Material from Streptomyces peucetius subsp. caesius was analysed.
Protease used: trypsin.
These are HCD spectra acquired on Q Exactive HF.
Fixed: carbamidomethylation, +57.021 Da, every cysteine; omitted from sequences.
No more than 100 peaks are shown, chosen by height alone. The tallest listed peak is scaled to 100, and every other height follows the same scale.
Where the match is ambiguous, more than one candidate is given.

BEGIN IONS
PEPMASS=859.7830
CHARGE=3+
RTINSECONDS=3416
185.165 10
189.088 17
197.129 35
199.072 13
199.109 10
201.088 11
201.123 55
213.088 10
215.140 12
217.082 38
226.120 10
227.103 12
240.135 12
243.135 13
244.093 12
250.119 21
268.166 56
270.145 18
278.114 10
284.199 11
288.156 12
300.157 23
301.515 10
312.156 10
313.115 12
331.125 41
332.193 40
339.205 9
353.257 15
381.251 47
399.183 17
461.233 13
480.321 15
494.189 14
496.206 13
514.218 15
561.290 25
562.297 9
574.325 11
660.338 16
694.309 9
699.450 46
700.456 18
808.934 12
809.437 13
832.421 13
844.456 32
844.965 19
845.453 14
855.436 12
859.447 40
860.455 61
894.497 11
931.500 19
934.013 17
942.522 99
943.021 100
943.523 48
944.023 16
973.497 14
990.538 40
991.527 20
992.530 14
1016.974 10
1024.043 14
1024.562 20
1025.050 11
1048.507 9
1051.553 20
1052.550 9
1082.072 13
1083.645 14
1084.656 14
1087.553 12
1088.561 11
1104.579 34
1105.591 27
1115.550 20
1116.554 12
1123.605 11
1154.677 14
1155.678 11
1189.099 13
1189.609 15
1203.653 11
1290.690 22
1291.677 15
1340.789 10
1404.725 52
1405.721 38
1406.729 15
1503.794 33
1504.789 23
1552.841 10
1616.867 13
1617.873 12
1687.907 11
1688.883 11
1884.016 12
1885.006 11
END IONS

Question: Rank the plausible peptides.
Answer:
* SLSENYPVALVNSVNPYRIEGQK	near certain

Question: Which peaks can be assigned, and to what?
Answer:
332.193 y_3
461.233 y_4
574.325 y_5
990.538 y_8
1104.579 y_9
1203.653 y_10
1290.690 y_11
1404.725 y_12
1503.794 y_13
1616.867 y_14
808.934 y_14++
1687.907 y_15
844.456 y_15++
1884.016 y_17
942.522 y_17++
1024.043 y_18++
1189.099 y_21++
201.123 b_2
288.156 b_3
694.309 b_6
973.497 y_8-NH3
1087.553 y_9-NH3
934.013 y_17-NH3++
270.145 b_3-H2O
399.183 b_4-H2O
514.218 b_5-NH3
268.166 internal-PVA
284.199 internal-VAL
300.157 internal-IEG
313.115 internal-SEN-H2O
331.125 internal-SEN
381.251 internal-PVAL
480.321 internal-PVALV
494.189 internal-SENY
562.297 internal-YRIE
809.437 y_14++ 13C
844.965 y_15++ 13C
943.021 y_17++ 13C
943.523 y_17++ 13C2
944.023 y_17++ 13C3
1088.561 y_9-NH3 13C
1105.591 y_9 13C
1189.609 y_21++ 13C
1405.721 y_12 13C
1406.729 y_12 13C2
1504.789 y_13 13C
1617.873 y_14 13C
1885.006 y_17 13C

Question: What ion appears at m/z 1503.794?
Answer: Ion y_13 is the peak at m/z 1503.794: the last 13 residues (VNSVNPYRIEGQK), charge 1+.

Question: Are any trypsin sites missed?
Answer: No cut occurred after R18, so the count is 1.

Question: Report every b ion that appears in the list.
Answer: b2, b3 and b6.